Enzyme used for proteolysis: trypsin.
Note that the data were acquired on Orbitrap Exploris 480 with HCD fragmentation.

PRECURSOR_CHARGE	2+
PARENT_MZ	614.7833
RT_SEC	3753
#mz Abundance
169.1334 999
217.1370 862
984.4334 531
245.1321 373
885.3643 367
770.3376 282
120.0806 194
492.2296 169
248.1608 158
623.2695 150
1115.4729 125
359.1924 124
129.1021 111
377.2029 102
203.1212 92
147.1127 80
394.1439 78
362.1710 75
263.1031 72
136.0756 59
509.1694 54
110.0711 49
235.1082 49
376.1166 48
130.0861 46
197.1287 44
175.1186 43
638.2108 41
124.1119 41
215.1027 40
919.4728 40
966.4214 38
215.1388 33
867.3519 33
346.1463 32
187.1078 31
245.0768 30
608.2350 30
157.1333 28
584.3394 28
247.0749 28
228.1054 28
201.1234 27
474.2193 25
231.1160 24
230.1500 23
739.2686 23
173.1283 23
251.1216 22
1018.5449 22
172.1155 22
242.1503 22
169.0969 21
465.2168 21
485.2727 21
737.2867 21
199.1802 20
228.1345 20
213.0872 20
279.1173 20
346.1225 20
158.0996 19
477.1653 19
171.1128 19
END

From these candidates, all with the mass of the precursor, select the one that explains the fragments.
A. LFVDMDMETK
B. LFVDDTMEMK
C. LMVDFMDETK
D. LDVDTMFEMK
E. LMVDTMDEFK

C, LMVDFMDETK. Matched b and y ions stand at 5 for A, 2 for B, 10 for C, 2 for D and 6 for E.

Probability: 0.99
Fragment annotation:
* 120.0806 = immonium F
* 129.1021 = y1-H2O
* 130.0861 = y1-NH3
* 147.1127 = y1
* 187.1078 = int(VD-CO)
* 203.1212 = int(MV-CO)
* 215.1027 = int(VD)
* 217.1370 = a2
* 230.1500 = y2-H2O
* 231.1160 = int(MV)
* 235.1082 = int(DF-CO)
* 245.0768 = int(DE)
* 245.1321 = b2
* 247.0749 = int(MD)
* 248.1608 = y2
* 251.1216 = int(FM-CO)
* 263.1031 = int(DF)
* 279.1173 = int(FM)
* 346.1225 = int(DET)
* 359.1924 = y3-H2O
* 362.1710 = int(VDF)
* 376.1166 = int(MDE)
* 377.2029 = y3
* 394.1439 = int(DFM)
* 474.2193 = y4-H2O
* 477.1653 = int(MDET)
* 492.2296 = y4
* 509.1694 = int(DFMD)
* 623.2695 = y5
* 770.3376 = y6
* 867.3519 = y7-H2O
* 885.3643 = y7
* 966.4214 = y8-H2O
* 984.4334 = y8
* 1115.4729 = y9
Apparently also in the isolation window: LSGGVAVIQVGAATETELK/3 at m/z 615.01, with b2 201.1234, b6 485.2727, b7 584.3394, y9 919.4728, y10 1018.5449